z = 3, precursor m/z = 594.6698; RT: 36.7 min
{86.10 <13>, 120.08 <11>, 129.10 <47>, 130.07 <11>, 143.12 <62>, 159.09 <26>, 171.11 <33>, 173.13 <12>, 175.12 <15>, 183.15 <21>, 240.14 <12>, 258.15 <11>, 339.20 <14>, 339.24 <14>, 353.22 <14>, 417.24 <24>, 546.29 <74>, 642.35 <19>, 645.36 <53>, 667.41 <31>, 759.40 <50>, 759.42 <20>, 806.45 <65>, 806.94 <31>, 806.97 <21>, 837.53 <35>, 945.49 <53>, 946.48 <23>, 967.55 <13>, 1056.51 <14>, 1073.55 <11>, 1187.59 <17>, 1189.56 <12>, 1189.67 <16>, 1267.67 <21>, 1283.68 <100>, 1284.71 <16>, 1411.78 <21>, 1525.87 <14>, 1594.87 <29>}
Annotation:
y1 +R: 175.12
y3 +LE: 417.24
y4 +E: 546.29
y5 +V: 645.36
y6 +N: 759.40
y7 +W: 945.49
y8 +Q: 1073.55
y10 +PL: 1283.68
y10(2+): 642.35
y11 +K: 1411.78
y13(2+) +SI: 806.45
b2 +AV: 171.11
b3 +S: 258.15
b8: 837.53
y8-17: 1056.51
y13-17: 1594.87
b3-18: 240.14
b4-18: 353.22
a2: 143.12
int. PLQ: 339.20
immonium L/I: 86.10
immonium W: 159.09
Possible peptides:
1. AVSIKPLQWNVELER, 0.99
Elemental formula: C81H132N22O23
Precursor error: +2.2 ppm
Matched intensity: 68%
Cleavages seen: 11 of 14
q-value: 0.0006
Precursor neutral mass: 1780.988 Da

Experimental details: Origin (species): Schistosoma haematobium. Sample conditions: run type: fraction series; strain: Egyptian strain; extract: OFFGEL fraction, trypsin digest; fraction: 10. Proteolysis: trypsin. Data were collected on TripleTOF 5600.